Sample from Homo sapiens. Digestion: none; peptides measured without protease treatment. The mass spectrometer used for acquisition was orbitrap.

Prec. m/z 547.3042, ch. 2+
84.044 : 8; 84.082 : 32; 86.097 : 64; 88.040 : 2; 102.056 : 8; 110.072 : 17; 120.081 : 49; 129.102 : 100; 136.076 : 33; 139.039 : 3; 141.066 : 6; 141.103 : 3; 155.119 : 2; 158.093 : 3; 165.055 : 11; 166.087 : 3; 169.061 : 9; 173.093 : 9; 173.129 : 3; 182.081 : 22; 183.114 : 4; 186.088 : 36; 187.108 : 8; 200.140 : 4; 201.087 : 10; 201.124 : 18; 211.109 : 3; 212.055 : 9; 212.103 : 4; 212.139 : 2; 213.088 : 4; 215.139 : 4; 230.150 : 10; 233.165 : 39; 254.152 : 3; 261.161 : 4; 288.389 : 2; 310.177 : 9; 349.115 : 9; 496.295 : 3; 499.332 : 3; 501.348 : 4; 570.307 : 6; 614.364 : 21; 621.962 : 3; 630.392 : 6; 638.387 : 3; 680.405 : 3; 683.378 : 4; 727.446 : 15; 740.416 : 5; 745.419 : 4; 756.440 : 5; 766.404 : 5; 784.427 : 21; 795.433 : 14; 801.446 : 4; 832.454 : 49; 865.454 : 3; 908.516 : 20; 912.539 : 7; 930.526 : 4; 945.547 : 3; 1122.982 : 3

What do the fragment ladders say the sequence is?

The precursor ion at m/z 547.3042 carries charge 2+, so its neutral mass is 1092.594 Da.

y ladder, read from the C-terminal end, beginning with water plus a proton (19.018):
y1 182.081: +163.063 = Y
y2 310.177: +128.096 = K
y 680.405: +370.228 = a gap of unknown composition
y 795.433: +115.028 = D
y 908.516: +113.083 = L/I
Subtracting the last y ion from MH+: 185.09 = a gap, perhaps A + N, or G + Q

b ions, from the N-terminus, starting at a proton (1.007):
b2 186.088: +185.081 = a gap, perhaps A + N, or G + Q
b 570.307: +384.219 = a gap of unknown composition
b 683.378: +113.071 = L/I
b 784.427: +101.049 = T
b 912.539: +128.112 = K
MH+ - H2O - last b ion: 163.05 = Y

Between the cleavages of b 570.307 and y 680.405, by the precursor mass: 156.10 = R

These singly charged ions give only part of the sequence: <gap 185.081>LDRLTKY. L stands for leucine or isoleucine, which have the same mass.

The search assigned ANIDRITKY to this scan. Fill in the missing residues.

- AN: calculated 185.080, observed 185.081
Its calculated mass is 1092.593 Da, and the precursor gives 1092.594.

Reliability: 0.99
Assigned peaks:
- 86.097: immonium L/I
- 186.088: b2
- 136.076: immonium Y
- 84.082: immonium K-NH3
- 182.081: y1
- 784.427: b7
- 908.516: y7
- 795.433: y6
- 310.177: y2
- 169.061: b2-NH3
- 912.539: b8
- 570.307: b5
- 756.440: a7
- 683.378: b6
- 680.405: y5
- 158.093: a2
- 499.332: internal RITK
- 88.040: immonium D